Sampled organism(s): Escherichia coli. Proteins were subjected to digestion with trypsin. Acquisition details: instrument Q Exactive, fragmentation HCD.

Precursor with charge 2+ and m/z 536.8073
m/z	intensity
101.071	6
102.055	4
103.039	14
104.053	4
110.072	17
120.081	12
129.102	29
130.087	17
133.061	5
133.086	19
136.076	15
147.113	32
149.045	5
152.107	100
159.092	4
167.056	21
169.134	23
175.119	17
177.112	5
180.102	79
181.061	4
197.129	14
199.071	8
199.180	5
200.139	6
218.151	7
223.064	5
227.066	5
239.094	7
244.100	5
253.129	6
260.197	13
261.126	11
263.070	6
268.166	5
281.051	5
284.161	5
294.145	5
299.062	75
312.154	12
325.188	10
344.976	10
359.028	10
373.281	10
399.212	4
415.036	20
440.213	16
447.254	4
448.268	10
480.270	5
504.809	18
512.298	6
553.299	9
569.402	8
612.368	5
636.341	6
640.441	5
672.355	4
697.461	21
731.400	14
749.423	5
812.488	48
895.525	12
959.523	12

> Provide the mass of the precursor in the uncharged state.
The value is 1071.600 Da, the product of (m/z − 1.00728) and 2.

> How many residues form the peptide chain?
A total of 9 residues.

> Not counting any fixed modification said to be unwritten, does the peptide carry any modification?
Yes, the peptide carries oxidation on M2 and crotonylation on K6.

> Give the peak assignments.
147.113 [y1]; 260.197 [y2]; 373.281 [y3]; 569.402 [y4]; 640.441 [y5]; 697.461 [y6]; 812.488 [y7]; 959.523 [y8]; 480.270 [y8++]; 261.126 [b2]; 129.102 [y1-H2O]; 130.087 [y1-NH3]; 895.525 [y8-CH4SO]; 448.268 [y8-CH4SO++]; 197.129 [b2-CH4SO]; 312.154 [b3-CH4SO]; 440.213 [b5-CH4SO]; 749.423 [b7-CH4SO]; 504.809 [precursor-CH4SO++]; 325.188 [internal GAK[Crotonyl]]; 104.053 [M immonium]

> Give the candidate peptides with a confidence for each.
#1 LM[Oxidation]DGAK[Crotonyl]LLK [very high]